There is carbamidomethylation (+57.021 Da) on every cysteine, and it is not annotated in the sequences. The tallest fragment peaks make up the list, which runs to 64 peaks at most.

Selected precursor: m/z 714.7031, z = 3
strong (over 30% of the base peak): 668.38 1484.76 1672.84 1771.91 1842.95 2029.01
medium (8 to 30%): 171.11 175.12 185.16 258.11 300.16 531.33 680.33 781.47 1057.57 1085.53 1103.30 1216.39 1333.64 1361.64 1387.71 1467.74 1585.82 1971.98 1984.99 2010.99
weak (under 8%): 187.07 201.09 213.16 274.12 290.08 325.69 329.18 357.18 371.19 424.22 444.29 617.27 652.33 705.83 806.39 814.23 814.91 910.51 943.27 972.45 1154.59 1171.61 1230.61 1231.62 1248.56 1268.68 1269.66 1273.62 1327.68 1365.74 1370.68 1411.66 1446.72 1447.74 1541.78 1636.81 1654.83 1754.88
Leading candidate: not identified
Measured neutral mass: 2141.087 Da

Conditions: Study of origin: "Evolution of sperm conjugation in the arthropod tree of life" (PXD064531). Conditions of this sample: organism: Cuerna striata; material: spermatostyles (pooled from several males); extract: SDS-PAGE gel slice, in-gel tryptic digest; fraction: gel slice 2. Protease for the digest: trypsin. The mass spectrometer used for acquisition was Orbitrap Fusion Lumos.